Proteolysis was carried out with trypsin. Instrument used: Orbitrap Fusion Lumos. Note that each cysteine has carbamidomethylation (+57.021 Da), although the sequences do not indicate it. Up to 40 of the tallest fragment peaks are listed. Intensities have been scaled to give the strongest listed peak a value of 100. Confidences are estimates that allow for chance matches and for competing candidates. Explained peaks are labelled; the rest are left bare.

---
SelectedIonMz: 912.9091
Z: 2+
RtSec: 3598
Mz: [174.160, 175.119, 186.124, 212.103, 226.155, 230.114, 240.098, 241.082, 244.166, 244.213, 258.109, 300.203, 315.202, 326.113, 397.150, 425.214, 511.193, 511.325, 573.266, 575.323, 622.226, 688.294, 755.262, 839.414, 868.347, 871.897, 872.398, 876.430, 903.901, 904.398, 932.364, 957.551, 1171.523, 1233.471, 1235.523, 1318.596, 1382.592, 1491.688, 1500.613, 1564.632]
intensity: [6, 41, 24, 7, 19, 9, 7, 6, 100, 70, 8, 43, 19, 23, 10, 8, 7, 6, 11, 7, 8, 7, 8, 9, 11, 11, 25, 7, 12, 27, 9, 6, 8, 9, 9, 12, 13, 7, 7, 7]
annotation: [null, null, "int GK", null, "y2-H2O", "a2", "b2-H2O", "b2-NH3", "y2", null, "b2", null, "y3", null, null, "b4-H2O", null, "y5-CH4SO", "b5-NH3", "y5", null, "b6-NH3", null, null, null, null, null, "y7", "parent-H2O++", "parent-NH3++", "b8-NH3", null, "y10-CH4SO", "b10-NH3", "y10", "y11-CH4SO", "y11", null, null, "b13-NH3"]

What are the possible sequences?
QEGKFDEDWDM(ox)LAPK (prob. 99%)

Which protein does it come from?
Calreticulin (CRT, P83003), residues 184 to 198.

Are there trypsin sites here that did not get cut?
1 missed, following K4.